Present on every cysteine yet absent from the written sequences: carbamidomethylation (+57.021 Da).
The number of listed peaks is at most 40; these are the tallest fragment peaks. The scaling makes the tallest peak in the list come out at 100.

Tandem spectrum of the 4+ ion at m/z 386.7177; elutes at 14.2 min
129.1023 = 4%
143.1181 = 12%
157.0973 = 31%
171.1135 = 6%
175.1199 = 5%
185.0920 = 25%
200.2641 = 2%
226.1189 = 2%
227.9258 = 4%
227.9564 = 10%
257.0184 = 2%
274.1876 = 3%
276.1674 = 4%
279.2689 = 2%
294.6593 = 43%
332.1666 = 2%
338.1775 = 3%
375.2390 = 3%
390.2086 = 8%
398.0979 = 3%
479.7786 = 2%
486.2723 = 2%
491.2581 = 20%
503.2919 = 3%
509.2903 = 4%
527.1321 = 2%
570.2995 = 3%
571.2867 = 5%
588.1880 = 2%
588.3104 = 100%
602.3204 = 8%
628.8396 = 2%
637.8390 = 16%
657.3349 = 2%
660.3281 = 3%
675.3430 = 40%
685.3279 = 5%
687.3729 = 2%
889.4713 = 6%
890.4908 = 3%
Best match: VAVAADKTKEQEVR
Confidence: 0.99
Competing matches: none found
Matched intensity: 17%
Backbone bonds with an ion: 8 of 13
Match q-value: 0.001
Source protein: Titin (Ttn, A0AAX6S487)
Protein positions: 480-493
Species: Heterocephalus glaber
Neutral mass: 1542.842 Da
Stretches of unproven order: V1-A2, A5-D6, T8-K9, E10-E12
What each peak is:
129.1023 = 4% ?
143.1181 = 12% a(2)
157.0973 = 31% ?
171.1135 = 6% b(2)
175.1199 = 5% y(1)
185.0920 = 25% ?
200.2641 = 2% ?
226.1189 = 2% ?
227.9258 = 4% ?
227.9564 = 10% ?
257.0184 = 2% ?
274.1876 = 3% y(2)
276.1674 = 4% ?
279.2689 = 2% ?
294.6593 = 43% ?
332.1666 = 2% ?
338.1775 = 3% ?
375.2390 = 3% ?
390.2086 = 8% ?
398.0979 = 3% ?
479.7786 = 2% ?
486.2723 = 2% ?
491.2581 = 20% ?
503.2919 = 3% ?
509.2903 = 4% y(8)(2+)
527.1321 = 2% ?
570.2995 = 3% ?
571.2867 = 5% ?
588.1880 = 2% ?
588.3104 = 100% ?
602.3204 = 8% y(10)(2+)
628.8396 = 2% y(11)-H2O(2+)
637.8390 = 16% y(11)(2+)
657.3349 = 2% ?
660.3281 = 3% y(5)
675.3430 = 40% ?
685.3279 = 5% ?
687.3729 = 2% y(12)(2+)
889.4713 = 6% y(7)
890.4908 = 3% ?

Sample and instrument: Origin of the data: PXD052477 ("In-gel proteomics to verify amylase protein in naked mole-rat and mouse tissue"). Species in the dataset: Mus musculus and Heterocephalus glaber. The sample: extract: in-gel tryptic digest. Protease used: trypsin. Spectra were acquired by HCD fragmentation; the instrument was Orbitrap Exploris 480.